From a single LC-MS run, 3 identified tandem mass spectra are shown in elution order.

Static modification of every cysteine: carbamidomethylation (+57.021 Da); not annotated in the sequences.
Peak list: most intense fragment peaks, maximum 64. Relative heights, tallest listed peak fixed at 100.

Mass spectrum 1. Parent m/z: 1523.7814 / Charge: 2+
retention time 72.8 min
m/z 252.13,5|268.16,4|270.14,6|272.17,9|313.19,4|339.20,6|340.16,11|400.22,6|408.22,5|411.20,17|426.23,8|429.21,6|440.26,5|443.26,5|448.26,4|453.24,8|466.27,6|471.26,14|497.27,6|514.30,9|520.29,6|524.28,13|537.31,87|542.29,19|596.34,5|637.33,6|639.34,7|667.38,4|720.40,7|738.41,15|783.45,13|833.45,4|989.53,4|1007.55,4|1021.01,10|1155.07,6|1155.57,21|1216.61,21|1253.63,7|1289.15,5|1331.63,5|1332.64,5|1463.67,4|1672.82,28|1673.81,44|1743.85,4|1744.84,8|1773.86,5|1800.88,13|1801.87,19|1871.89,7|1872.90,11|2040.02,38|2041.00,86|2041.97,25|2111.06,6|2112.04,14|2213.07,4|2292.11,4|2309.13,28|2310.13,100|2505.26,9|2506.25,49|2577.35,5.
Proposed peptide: AAGLSAAPVPTAPAAGAPLMDFGNDFVPPAPR
Estimated confidence: 99%
Modifications: none
Bond coverage: 18 of 31
Protein: Reticulon-4 (RTN4, Q9NQC3)
Ions assigned: PTA-18 internal (252.13); APV internal (268.16); PTA internal (270.14); y2 (272.17); b4 (313.19); AAPV internal (339.20); b5 (400.22); y4 (440.26); a6 (443.26); b6-18 (453.24); PVPTA internal (466.27); b6 (471.26); a7 (514.30); y5-17 (520.29); b7-18 (524.28); y5 (537.31); b7 (542.29); b8 (639.34); b9-18 (720.40); b9 (738.41); y7 (783.45); b12-18 (989.53); b12 (1007.55); y23(2+) (1155.07); y11 (1216.61); y12 (1331.63); y12 iso1 (1332.64); y15 (1672.82); y15 iso1 (1673.81); y16 (1743.85); y16 iso1 (1744.84); y17 (1800.88); y18 (1871.89); y18 iso1 (1872.90); y20 (2040.02); y21 (2111.06); y23-17 (2292.11); y23 (2309.13); y25 (2505.26)

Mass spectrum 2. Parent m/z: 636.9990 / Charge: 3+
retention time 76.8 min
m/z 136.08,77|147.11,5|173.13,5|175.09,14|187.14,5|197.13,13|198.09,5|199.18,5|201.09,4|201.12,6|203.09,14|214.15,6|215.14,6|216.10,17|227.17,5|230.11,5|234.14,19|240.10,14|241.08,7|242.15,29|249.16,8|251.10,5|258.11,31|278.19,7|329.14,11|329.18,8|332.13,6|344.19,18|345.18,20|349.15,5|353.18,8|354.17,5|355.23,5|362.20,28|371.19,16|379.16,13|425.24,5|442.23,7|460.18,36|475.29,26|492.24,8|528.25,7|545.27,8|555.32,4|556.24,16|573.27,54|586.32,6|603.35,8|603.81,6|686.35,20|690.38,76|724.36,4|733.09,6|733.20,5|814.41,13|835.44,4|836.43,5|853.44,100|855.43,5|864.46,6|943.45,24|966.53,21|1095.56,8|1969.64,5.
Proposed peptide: MAEQIIQEIYSQIQSK
Estimated confidence: 99%
Modifications: none
Bond coverage: 14 of 15
Protein: Transketolase (TKT, P29401)
Ions assigned: imm(Y) (136.08); y1 (147.11); a2 (175.09); SQ-18 internal (198.09); II-28 internal (199.18); AE internal (201.09); b2 (203.09); QI-28 internal (214.15); SQ internal (216.10); II internal (227.17); EQ-28 internal (230.11); y2 (234.14); EQ-18 internal (240.10); QI internal (242.15); YS internal (251.10); EQ internal (258.11); AEQ internal (329.14); SQI internal (329.18); b3 (332.13); y3-18 (344.19); y3-17 (345.18); EQI-18 internal (353.18); QII internal (355.23); y3 (362.20); EQI internal (371.19); YSQ internal (379.16); AEQI internal (442.23); b4 (460.18); y4 (475.29); IYSQ internal (492.24); a5 (545.27); b5-17 (556.24); b5 (573.27); y5-17 (586.32); y5 (603.35); b6 (686.35); y6 (690.38); b7 (814.41); y7-18 (835.44); y7 (853.44); b8 (943.45); y8 (966.53); y9 (1095.56)

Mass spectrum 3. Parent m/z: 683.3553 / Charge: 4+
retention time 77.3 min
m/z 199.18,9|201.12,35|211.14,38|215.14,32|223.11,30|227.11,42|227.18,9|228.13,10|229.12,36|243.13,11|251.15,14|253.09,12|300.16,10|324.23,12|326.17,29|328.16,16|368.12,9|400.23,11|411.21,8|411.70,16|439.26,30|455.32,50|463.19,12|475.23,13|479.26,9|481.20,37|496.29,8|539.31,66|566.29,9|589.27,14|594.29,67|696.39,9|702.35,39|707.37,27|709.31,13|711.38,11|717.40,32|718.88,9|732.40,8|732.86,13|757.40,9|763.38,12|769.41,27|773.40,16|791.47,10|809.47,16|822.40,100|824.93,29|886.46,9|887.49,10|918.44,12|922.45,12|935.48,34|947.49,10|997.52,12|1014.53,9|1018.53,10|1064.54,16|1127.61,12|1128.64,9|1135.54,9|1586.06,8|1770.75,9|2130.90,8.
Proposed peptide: LDHDIIDLEQTATHLQLALNFTAH isolated at M+1
Estimated confidence: 90%
Modifications: none
Bond coverage: 17 of 23
Protein: Small ribosomal subunit protein uS2m (MRPS2, Q9Y399)
Ions assigned: II-28 internal (199.18); a2 (201.12); LE-28 internal (215.14); y2 (227.11); II internal (227.18); LN internal (228.13); b2 (229.12); LE internal (243.13); HL internal (251.15); DH internal (253.09); y3 (328.16); DHD internal (368.12); b7(2+) (411.70); b4-18 (463.19); y4 (475.23); HDII internal (479.26); b4 (481.20); a5 (566.29); y5 (589.27); b5 (594.29); y6 (702.35); b6 (707.37); y13(2+) (718.88); y14(2+) (769.41); y7 (773.40); b7 (822.40); y15-17(2+) (824.93); b16(2+) (922.45); b8 (935.48); y9-17 (997.52); y9 (1014.53); y10 (1127.61)

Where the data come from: The origin of the sample is Homo sapiens. Acquired with HCD fragmentation.